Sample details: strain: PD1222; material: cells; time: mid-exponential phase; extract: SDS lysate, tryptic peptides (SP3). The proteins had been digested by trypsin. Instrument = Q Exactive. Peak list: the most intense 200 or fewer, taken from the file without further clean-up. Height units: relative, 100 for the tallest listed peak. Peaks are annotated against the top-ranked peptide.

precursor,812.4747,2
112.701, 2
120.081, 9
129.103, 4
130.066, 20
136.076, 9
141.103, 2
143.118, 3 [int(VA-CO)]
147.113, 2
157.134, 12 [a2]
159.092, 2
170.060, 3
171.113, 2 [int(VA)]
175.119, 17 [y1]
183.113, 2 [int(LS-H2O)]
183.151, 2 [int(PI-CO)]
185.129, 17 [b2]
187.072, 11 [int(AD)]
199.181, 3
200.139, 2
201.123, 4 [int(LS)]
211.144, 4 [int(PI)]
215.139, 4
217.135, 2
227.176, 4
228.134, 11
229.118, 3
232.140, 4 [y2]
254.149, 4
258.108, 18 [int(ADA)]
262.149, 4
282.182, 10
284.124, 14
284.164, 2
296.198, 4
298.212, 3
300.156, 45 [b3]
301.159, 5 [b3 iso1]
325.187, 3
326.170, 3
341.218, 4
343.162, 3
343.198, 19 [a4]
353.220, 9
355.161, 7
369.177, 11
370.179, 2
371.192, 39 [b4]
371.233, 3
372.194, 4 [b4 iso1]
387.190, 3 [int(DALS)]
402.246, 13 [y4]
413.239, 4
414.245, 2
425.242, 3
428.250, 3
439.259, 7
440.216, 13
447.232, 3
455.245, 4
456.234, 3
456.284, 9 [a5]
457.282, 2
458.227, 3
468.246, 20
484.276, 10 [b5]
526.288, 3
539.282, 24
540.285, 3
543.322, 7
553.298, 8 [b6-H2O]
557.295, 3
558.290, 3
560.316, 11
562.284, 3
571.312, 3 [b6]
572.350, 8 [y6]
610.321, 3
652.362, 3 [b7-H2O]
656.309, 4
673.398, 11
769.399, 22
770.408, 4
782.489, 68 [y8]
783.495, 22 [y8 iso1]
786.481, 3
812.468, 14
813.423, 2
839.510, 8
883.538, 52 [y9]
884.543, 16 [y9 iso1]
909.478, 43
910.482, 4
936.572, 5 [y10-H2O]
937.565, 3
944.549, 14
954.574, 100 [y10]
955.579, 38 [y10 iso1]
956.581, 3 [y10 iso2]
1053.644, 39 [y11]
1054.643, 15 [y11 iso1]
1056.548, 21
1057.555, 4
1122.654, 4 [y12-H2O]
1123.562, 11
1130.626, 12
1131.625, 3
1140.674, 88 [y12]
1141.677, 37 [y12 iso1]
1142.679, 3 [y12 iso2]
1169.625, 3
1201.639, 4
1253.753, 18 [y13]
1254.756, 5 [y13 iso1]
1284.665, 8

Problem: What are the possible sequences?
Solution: LADALSVATPIGLGLGR
Probability correct: 99%
Probably co-isolated: GGIIDIFPPGDTGPIR/2 at m/z 812.94, with b3 228.134, b4 341.218, y5 543.322, y9 909.478, y10 1056.548, y11 1169.625, y12 1284.665